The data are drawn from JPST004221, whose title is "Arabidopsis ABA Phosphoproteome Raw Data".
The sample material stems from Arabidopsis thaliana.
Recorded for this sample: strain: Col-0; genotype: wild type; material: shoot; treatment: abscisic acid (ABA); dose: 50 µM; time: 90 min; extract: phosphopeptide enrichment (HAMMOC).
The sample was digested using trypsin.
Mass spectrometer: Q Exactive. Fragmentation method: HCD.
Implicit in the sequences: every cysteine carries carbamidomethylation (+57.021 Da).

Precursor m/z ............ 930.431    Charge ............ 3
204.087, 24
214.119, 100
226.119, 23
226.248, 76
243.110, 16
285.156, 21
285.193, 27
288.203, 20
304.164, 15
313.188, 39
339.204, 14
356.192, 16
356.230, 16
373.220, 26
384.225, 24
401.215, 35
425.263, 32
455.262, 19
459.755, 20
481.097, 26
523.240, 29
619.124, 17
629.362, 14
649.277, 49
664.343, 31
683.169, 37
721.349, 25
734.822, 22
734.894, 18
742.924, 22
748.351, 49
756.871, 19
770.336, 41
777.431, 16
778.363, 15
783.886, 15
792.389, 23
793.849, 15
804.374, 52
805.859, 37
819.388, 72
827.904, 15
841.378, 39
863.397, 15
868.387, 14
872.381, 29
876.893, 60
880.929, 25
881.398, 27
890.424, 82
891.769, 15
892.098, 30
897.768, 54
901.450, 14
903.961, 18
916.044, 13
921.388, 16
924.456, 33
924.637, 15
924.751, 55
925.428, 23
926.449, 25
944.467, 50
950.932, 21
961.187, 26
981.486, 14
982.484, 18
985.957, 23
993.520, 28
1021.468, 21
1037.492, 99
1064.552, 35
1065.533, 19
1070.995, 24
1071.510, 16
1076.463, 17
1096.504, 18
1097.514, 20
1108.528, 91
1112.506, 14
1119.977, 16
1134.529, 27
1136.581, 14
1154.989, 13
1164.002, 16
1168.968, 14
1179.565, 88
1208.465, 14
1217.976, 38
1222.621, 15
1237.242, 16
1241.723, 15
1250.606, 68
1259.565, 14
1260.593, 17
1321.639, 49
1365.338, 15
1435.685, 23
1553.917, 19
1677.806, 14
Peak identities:
m/z 304.16: y2 +ER
m/z 649.28: y5 +SEE
m/z 748.35: y6 +V
m/z 819.39: y7 +A
m/z 890.42: y8 +A
m/z 1037.49: y9 +F
m/z 1108.53: y10 +A
m/z 1179.57: y11 +A
m/z 1250.61: y12 +A
m/z 1321.64: y13 +A
m/z 1435.69: y14 +N
m/z 944.47: y18(2+)
m/z 523.24: b4
m/z 734.82: b12(2+)
m/z 770.34: b13(2+) +A
m/z 805.86: b14(2+) +A
m/z 841.38: b15(2+) +A
m/z 876.89: b16(2+) +A
m/z 985.96: b18(2+) +FA
m/z 1021.47: b19(2+) +A
m/z 1071.00: b20(2+) +V
m/z 425.26: b4-H3PO4
m/z 804.37: b7-H3PO4
m/z 721.35: b13-H3PO4(2+)
m/z 756.87: b14-H3PO4(2+)
m/z 792.39: b15-H3PO4(2+)
m/z 827.90: b16-H3PO4(2+)
m/z 868.39: b16-NH3(2+)
m/z 901.45: b17-H3PO4(2+)
m/z 1065.53: b21-H3PO4(2+)
m/z 897.77: prec-H3PO4(3+)
m/z 924.75: prec-NH3(3+)
m/z 214.12: AAA internal
m/z 243.11: NQ internal
m/z 285.16: AAAA internal
m/z 356.19: INQ internal
Leading candidate: KRS[Phospho]APT[Phospho]TPINQNAAAAFAAVSEEER (60%); else KRS[Phospho]APTT[Phospho]PINQNAAAAFAAVSEEER (35%)
Localization is not certain.